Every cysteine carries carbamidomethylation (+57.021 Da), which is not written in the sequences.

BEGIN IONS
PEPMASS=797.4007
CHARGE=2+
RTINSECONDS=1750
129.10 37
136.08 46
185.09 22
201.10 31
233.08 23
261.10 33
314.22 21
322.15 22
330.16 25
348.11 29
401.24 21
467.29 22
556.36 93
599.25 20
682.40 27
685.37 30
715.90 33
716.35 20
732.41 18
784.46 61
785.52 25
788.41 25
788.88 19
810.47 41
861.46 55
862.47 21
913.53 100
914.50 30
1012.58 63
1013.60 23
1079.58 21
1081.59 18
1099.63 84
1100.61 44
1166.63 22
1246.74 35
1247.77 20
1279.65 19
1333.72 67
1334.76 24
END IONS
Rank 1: YPSFSVEVEPGQVR (99%)
Molecular formula: C72H108N18O23
Precursor error: +2.1 ppm
Share of listed intensity explained: 68%
Cleavages seen: 9 of 13
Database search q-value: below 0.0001
Protein: ABC transporter related (Nmar_0295, A9A407)
Location: 354-367
Precursor neutral mass: 1592.787 Da
Order taken from the database: P10-R14
Annotated peaks:
m/z 913.53: y8
m/z 556.36: y5
m/z 1099.63: y10
m/z 1333.72: y12
m/z 1012.58: y9
m/z 784.46: y7
m/z 1100.61: y10 iso1
m/z 810.47: b7
m/z 1246.74: y11
m/z 715.90: y13++
m/z 261.10: b2
m/z 685.37: y6
m/z 914.50: y8 iso1
m/z 348.11: b3
m/z 785.52: y7 iso1
m/z 788.41: precursor-H2O++
m/z 330.16: b3-H2O
m/z 1334.76: y12 iso1
m/z 233.08: a2
m/z 1013.60: y9 iso1
m/z 467.29: a4
m/z 1247.77: y11 iso1
m/z 1081.59: y10-H2O

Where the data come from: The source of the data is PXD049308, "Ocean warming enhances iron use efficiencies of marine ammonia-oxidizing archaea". Sample species: Nitrosopumilus maritimus SCM1. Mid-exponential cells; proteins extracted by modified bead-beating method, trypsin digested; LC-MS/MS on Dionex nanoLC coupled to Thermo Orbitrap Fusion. Sample conditions: strain: SCM1; material: whole cells; medium: trace metal clean medium with 1 mM ammonia. For digestion, trypsin was used. Instrument of acquisition: Orbitrap Fusion. Fragments were measured at unit resolution, so match them within 0.5 m/z.